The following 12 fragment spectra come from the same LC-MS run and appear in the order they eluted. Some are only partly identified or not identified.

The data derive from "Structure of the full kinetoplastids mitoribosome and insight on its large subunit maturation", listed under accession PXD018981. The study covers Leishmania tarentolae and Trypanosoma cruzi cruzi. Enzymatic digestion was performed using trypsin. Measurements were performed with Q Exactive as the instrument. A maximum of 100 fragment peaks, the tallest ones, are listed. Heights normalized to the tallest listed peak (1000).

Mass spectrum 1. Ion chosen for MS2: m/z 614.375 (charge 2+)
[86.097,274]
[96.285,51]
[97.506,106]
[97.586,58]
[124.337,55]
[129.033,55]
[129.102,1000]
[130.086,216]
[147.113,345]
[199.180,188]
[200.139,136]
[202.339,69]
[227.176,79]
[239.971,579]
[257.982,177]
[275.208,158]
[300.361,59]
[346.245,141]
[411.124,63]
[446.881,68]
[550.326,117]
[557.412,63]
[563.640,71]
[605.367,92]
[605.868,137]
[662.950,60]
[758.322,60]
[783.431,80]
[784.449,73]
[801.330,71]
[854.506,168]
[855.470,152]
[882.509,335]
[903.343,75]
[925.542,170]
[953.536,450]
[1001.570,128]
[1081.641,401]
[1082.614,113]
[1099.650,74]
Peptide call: LLAEREAVAKK
ID confidence: firm
Peak annotations: 86.097 imm(L/I); 129.102 y1-H2O; 130.086 y1-NH3; 147.113 y1; 199.180 a2; 200.139 AK internal; 227.176 b2; 275.208 y2; 346.245 y3; 605.367 precursor-H2O++; 605.868 precursor-NH3++; 783.431 b7; 854.506 a8; 882.509 b8; 925.542 a9; 953.536 b9; 1001.570 y9; 1081.641 b10

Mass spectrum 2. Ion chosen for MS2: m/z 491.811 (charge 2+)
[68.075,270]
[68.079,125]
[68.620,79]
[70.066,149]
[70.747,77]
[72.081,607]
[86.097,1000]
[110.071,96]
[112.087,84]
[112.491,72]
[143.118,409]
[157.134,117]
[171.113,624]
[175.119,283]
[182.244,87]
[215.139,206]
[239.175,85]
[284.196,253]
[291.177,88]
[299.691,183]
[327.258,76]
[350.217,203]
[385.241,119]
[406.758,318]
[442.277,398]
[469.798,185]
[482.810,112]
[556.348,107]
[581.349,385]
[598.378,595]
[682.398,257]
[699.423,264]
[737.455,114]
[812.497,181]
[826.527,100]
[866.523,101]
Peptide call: VAITPVRAR
ID confidence: firm
Peak annotations: 70.066 imm(P); 72.081 imm(V); 86.097 imm(L/I); 112.087 imm(R-NH3); 143.118 a2; 171.113 b2; 175.119 y1; 215.139 IT internal; 284.196 b3; 291.177 y5-NH3++; 299.691 y5++; 350.217 y6++; 385.241 b4; 406.758 y7++; 442.277 y8++; 482.810 precursor-H2O++; 581.349 y5-NH3; 598.378 y5; 682.398 y6-NH3; 699.423 y6; 866.523 y8-NH3

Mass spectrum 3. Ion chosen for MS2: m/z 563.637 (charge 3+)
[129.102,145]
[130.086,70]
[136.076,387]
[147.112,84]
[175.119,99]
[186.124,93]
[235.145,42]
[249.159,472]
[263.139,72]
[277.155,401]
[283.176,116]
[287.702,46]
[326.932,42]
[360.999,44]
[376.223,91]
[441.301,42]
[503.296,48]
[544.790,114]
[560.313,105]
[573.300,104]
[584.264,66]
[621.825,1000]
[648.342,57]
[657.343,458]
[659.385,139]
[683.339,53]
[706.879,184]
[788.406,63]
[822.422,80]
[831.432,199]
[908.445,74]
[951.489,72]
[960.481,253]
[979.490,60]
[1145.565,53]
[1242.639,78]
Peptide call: IYVAPGKEGDVGEAKR
ID confidence: firm
Peak annotations: 136.076 imm(Y); 175.119 y1; 186.124 GK internal; 235.145 YV-CO internal; 249.159 a2; 263.139 YV internal; 277.155 b2; 283.176 PGK internal; 376.223 b3; 503.296 y4; 544.790 y10++; 560.313 y5; 573.300 y11++; 584.264 PGKEGD internal; 621.825 y12++; 648.342 y13-H2O++; 657.343 y13++; 659.385 y6; 706.879 y14++; 788.406 y15++; 831.432 y8; 960.481 y9; 1242.639 y12

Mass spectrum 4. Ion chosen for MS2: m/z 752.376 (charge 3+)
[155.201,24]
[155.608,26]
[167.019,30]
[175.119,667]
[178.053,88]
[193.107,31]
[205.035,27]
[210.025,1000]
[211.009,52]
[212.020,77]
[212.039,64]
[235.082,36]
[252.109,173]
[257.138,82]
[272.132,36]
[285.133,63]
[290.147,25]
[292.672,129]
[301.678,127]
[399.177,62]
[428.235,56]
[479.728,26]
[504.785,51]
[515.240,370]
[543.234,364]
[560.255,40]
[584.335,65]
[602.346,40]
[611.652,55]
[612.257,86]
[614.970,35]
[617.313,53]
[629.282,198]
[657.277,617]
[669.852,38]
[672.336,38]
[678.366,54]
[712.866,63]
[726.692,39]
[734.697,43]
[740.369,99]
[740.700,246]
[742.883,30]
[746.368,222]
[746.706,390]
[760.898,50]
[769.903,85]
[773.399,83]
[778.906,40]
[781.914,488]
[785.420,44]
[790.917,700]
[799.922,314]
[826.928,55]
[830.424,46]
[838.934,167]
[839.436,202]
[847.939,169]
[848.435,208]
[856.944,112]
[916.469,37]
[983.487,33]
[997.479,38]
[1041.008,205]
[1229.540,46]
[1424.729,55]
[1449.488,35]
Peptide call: [-17.0265]-QFFHNPQAFEVIPDRRDR
ID confidence: good
Peak annotations: 175.119 y1; 252.109 HN internal; 257.138 FH-CO internal; 272.132 y2-H2O; 285.133 FH internal; 290.147 y2; 292.672 y4-H2O++; 301.678 y4++; 399.177 FHN internal; 428.235 y3-H2O; 504.785 y8-H2O++; 515.240 a4; 543.234 b4; 584.335 y4-H2O; 602.346 y4; 629.282 a5; 657.277 b5; 672.336 PQAFEV internal; 678.366 y11-H2O++; 742.883 y12-NH3++; 746.368 precursor-H2O+++; 746.706 precursor-NH3+++; 790.917 y13-H2O++; 799.922 y13++; 847.939 y14-H2O++; 848.435 y14-NH3++; 856.944 y14++; 916.469 y15-H2O++; 983.487 b16++; 1041.008 b17++; 1229.540 b10

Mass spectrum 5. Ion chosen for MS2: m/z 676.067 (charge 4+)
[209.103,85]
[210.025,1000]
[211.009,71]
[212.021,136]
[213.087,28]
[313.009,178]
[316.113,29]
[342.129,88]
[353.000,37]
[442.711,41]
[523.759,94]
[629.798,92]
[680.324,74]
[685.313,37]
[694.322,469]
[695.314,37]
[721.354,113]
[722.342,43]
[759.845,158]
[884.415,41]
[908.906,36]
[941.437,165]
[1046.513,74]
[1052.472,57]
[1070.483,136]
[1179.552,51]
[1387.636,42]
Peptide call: HAYGNRFSIPDEMLEGYGEEMKK
ID confidence: good
Peak annotations: 209.103 b2; 213.087 PD internal; 316.113 GEE internal; 342.129 PDE internal; 442.711 y7++; 523.759 b9++; 629.798 b11++; 685.313 b12-H2O++; 694.322 b12++; 721.354 y6; 759.845 b13++; 884.415 y7; 941.437 y8; 1046.513 b9; 1052.472 y9-H2O; 1070.483 y9; 1387.636 b12

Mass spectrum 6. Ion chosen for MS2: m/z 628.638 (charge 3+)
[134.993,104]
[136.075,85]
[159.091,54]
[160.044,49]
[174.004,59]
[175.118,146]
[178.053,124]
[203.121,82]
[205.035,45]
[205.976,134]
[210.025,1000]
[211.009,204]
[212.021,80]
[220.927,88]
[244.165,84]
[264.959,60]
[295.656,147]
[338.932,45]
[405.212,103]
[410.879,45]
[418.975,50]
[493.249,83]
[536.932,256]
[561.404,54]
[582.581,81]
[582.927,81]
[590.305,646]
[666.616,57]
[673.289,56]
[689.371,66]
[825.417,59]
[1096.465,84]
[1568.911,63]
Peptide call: YLQLC[+57.0215]SDTDVVPGNFR
ID confidence: good
Peak annotations: 136.075 imm(Y); 175.118 y1; 295.656 y5++; 405.212 b3; 493.249 y4; 590.305 y5; 689.371 y6; 1096.465 b9

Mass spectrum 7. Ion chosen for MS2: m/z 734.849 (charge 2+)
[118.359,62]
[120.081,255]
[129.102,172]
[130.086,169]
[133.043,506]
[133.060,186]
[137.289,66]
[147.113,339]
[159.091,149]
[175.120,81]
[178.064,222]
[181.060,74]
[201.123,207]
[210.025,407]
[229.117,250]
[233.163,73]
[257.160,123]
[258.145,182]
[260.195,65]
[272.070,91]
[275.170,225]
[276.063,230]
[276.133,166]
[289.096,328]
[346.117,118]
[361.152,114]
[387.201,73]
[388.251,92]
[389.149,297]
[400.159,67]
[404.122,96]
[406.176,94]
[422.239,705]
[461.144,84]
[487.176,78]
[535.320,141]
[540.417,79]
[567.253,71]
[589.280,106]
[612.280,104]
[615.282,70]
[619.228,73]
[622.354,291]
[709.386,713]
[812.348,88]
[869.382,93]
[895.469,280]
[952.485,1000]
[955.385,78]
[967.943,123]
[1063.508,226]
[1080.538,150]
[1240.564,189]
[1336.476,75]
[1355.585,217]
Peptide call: IDC[+57.0215]QGWSSIFQK
ID confidence: firm
Peak annotations: 120.081 imm(F); 129.102 y1-H2O; 130.086 y1-NH3; 133.043 imm(C(cam)); 147.113 y1; 159.091 imm(W); 201.123 a2; 229.117 b2; 257.160 y2-H2O; 258.145 y2-NH3; 275.170 y2; 276.063 DC[+57.0215] internal; 276.133 FQ internal; 289.096 C[+57.0215]Q internal; 346.117 C[+57.0215]QG internal; 361.152 a3; 389.149 b3; 404.122 DC[+57.0215]Q internal; 422.239 y3; 461.144 DC[+57.0215]QG internal; 535.320 y4; 612.280 y10-NH3++; 622.354 y5; 709.386 y6; 895.469 y7; 952.485 y8; 1063.508 y9-NH3; 1080.538 y9; 1240.564 y10; 1355.585 y11

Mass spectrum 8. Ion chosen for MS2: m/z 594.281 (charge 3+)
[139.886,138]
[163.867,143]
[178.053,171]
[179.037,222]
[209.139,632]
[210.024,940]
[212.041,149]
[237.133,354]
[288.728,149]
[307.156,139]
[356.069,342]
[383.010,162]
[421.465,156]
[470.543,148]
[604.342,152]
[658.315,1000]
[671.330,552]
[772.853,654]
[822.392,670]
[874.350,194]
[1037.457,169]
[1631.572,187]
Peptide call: HVNDERIMDAMFFR
ID confidence: good
Peak annotations: 209.139 a2; 237.133 b2; 658.315 y10++; 671.330 y5; 772.853 y12++; 822.392 y13++

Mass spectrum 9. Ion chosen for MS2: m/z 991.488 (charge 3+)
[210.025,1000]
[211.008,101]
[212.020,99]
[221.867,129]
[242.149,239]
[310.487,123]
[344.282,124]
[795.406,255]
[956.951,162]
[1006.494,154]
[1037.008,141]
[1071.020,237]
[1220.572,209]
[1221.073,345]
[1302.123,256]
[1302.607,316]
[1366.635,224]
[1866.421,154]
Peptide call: IQKYNWQVC[+57.0215]YPSTPANYFHMLRR
ID confidence: good
Peak annotations: 242.149 b2; 795.406 y13++; 956.951 y15++; 1006.494 y16++; 1220.572 b9; 1302.123 y20++; 1366.635 b10-NH3

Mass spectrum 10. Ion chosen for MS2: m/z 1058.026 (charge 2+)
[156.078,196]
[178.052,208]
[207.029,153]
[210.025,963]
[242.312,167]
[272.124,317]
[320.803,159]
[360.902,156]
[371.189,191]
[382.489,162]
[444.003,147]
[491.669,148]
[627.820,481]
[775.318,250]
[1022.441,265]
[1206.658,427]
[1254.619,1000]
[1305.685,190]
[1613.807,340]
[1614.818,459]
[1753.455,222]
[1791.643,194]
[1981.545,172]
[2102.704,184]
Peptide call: GDVVMPYVPPLPTEDAGTTR
ID confidence: tentative
Peak annotations: 272.124 b3; 371.189 b4; 627.820 y12++; 1254.619 y12; 1613.807 y15; 1614.818 y15 iso1

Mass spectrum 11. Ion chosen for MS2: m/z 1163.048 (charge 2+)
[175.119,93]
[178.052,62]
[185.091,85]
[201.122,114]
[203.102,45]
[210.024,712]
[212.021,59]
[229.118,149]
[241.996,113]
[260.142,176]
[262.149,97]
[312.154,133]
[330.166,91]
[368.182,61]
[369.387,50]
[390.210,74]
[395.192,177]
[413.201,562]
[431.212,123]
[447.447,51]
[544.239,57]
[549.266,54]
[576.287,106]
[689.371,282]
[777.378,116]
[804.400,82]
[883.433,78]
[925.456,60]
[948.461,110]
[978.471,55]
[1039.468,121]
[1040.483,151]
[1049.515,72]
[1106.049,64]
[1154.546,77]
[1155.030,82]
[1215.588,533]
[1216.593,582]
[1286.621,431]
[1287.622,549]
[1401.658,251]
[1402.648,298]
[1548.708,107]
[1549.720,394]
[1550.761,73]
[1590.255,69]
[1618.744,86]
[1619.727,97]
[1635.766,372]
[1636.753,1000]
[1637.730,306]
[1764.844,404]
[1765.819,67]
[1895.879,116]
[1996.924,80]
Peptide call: DLTTMKSFDAPQWDLWQSR
ID confidence: firm
Peak annotations: 175.119 y1; 185.091 TT-H2O internal; 201.122 a2; 203.102 TT internal; 229.118 b2; 260.142 MK internal; 262.149 y2; 312.154 b3-H2O; 330.166 b3; 390.210 y3; 413.201 b4-H2O; 431.212 b4; 544.239 b5-H2O; 576.287 y4; 689.371 y5; 777.378 b7; 804.400 y6; 1039.468 b9; 1040.483 y17-NH3++; 1154.546 precursor-NH3++; 1215.588 y9; 1216.593 y9 iso1; 1286.621 y10; 1287.622 y10 iso1; 1401.658 y11; 1548.708 y12; 1618.744 b14-H2O; 1619.727 b14-NH3; 1635.766 y13; 1636.753 b14

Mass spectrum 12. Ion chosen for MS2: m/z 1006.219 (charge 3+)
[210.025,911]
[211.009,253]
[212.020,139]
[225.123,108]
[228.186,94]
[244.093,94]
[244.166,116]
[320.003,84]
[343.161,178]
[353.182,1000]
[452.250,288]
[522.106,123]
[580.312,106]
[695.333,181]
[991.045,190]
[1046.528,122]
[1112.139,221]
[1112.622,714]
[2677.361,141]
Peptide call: [-17.0265]-QLQVQDVPPISPAAESLLSKFEEVAIPK
ID confidence: good
Peak annotations: 225.123 b2; 244.166 y2; 343.161 VQD internal; 353.182 b3; 452.250 b4; 580.312 b5; 695.333 b6